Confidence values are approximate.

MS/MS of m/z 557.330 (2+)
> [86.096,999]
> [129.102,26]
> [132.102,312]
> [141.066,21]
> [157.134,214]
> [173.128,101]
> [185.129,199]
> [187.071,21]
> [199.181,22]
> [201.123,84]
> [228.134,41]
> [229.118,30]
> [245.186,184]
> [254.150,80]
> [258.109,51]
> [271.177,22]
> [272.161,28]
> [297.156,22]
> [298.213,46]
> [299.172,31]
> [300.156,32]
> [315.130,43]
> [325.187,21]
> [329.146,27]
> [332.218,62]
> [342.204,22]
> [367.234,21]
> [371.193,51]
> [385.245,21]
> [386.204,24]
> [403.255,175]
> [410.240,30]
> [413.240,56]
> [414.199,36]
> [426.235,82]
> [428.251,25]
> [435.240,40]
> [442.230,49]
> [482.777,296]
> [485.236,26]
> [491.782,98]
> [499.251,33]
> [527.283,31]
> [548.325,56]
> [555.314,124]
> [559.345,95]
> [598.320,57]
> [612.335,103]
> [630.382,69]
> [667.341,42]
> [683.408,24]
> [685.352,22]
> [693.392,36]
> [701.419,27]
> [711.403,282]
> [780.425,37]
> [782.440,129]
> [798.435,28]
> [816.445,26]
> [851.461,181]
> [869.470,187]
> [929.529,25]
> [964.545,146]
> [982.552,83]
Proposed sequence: ALLDAAGVASLL (99%)
Calculated monoisotopic mass: 1112.6441 Da | Bond coverage: 10 of 11 | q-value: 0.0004 | From protein: 60 kDa heat shock protein, mitochondrial (HSPD1, P10809) | Protein's organism: Homo sapiens | Residues the ladder does not order: A1-L2
What each peak is:
  86.10 Imm-L/I
  132.10 y1
  157.13 a2
  173.13 internal SL-CO
  185.13 b2
  187.07 internal DA
  201.12 internal SL
  228.13 internal AGV
  229.12 internal LD
  245.19 y2
  254.15 internal ASL-H2O
  258.11 internal DAA
  272.16 internal ASL
  298.21 b3
  299.17 internal AAGV
  300.16 internal LDA
  315.13 internal DAAG
  332.22 y3
  342.20 internal LLD
  371.19 internal LDAA
  385.25 y4-H2O
  403.26 y4
  413.24 b4
  548.33 p-H2O 2+
  555.31 b6
  559.35 y6
  612.34 b7
  630.38 y7
  683.41 y8-H2O
  693.39 b8-H2O
  701.42 y8
  711.40 b8
  782.44 b9
  798.44 y9-H2O
  816.45 y9
  851.46 b10-H2O
  869.47 b10
  929.53 y10
  964.55 b11-H2O
  982.55 b11

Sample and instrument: The sample comes from Homo sapiens. Conditions of this sample: run type: fraction series; strain: SK-N-MC expressing HLA-A*02:01; material: cells; health: Ewing sarcoma; treatment: interferon gamma; dose: 100 IU/mL; time: 24 h; extract: HLA class I peptides (bb7.2 immunoprecipitation); fraction: 10. Keep in mind that nobody digested this sample with a protease before measuring it. Instrument: Orbitrap Fusion, HCD.